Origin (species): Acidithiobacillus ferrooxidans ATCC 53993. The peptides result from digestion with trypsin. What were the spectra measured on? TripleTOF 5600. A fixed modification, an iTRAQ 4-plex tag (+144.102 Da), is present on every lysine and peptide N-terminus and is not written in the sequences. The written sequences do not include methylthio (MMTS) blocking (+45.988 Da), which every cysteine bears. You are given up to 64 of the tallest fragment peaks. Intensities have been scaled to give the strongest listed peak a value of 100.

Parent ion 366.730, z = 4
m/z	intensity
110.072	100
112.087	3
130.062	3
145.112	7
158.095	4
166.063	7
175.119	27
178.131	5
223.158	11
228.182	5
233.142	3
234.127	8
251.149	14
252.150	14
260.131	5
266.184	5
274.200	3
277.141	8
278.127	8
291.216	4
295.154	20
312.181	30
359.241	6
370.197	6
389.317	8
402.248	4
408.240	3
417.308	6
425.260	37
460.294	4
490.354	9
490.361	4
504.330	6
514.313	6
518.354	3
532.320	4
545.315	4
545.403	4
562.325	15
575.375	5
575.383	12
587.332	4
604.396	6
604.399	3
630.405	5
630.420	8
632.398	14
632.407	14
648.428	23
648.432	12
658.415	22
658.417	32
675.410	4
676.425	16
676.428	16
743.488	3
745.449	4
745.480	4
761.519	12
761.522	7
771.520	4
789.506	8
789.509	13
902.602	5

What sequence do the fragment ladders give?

The precursor ion (m/z 366.730, charge 4+) has a neutral mass of 1462.891 Da.

y ions: C-terminus first, starting mass water plus a proton (19.018):
y1 175.119: +156.101 = R
y2 312.181: +137.062 = H
y3 425.260: +113.079 = L/I
y4 562.325: +137.065 = H
y5 675.410: +113.085 = L/I
MH+ minus the last y ion: 788.49 = a gap of unknown composition

b series, N-terminal end first, starting from the mass of a proton (1.007):
b1 417.308: +416.301 = K(+144.10) with the terminal +144.10
b2 518.354: +101.046 = T
b3 575.375: +57.021 = G
b4 676.425: +101.050 = T
b5 789.509: +113.084 = L/I
b6 902.602: +113.093 = L/I

The sequence assigned to this spectrum is KTGTLLHIHR, and its computed mass is 1462.898 Da. The mass differences alone cannot distinguish L from I.

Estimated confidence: 0.99
Fragment assignments: imm. H at 110.072, imm. R-NH3 at 112.087, y1-NH3 at 158.095, y1 at 175.119, int(LH-CO) at 223.158, int(LH) at 251.149, y2-NH3 at 295.154, y2 at 312.181, a1 at 389.317, y3-NH3 at 408.240, b1 at 417.308, y3 at 425.260, a2 at 490.361, b2 at 518.354, y4 at 562.325, b3 at 575.375, a4 at 648.432, b4-H2O at 658.415, y5 at 675.410, b4 at 676.425, a5 at 761.519, b5 at 789.509, b6 at 902.602